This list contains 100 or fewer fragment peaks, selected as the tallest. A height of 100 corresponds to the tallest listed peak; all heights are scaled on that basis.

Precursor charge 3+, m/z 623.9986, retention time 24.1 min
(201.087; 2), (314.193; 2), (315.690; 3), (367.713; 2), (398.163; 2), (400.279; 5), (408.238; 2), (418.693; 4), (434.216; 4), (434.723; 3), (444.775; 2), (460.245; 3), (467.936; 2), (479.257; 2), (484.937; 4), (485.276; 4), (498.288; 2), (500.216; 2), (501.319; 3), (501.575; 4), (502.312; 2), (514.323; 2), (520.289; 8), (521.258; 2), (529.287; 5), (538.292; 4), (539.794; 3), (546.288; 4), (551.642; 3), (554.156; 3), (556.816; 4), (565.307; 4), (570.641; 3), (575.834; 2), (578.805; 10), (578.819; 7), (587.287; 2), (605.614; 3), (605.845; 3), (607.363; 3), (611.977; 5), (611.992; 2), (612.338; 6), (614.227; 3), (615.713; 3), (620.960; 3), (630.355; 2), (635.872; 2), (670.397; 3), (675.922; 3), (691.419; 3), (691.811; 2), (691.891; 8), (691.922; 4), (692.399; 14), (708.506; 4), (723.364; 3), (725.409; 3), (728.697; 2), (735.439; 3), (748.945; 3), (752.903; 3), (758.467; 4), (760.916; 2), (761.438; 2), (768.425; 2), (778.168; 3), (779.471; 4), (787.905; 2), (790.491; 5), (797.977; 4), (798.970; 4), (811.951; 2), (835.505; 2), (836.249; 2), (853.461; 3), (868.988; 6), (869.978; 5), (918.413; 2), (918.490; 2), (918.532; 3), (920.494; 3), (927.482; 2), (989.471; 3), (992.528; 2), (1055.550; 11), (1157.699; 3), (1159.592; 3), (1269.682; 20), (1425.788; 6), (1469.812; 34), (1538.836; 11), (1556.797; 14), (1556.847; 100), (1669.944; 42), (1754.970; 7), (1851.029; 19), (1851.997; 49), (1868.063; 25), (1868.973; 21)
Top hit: EAISSIITHC[Carbamidomethyl]KETKPR
Confidence: 99%
Other candidates: none close
Formula: C79H136N24O26S
Precursor mass error: -2.1 ppm
Share of listed intensity explained: 26%
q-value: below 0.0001
Measured neutral mass: 1868.974 Da
Annotated peaks:
- b2, 201.087
- y5++, 315.690
- y4, 501.319
- y9++, 578.805
- y5-H2O, 612.338
- y5, 630.355
- y11++, 691.891
- y6, 758.467
- y7, 918.490
- y8, 1055.550
- y10, 1269.682
- y12, 1469.812
- y13-H2O, 1538.836
- y13, 1556.797
- y14, 1669.944

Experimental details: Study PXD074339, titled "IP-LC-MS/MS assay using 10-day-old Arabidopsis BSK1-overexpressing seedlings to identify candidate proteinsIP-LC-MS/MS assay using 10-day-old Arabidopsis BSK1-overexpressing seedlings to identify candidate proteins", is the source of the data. Sample from Arabidopsis thaliana. Experimental condition: material: seedlings; time: 10 days; extract: anti-GFP immunoprecipitation. Proteins were cut into peptides with trypsin. The mass spectrometer used was timsTOF Pro, with CID as the fragmentation method.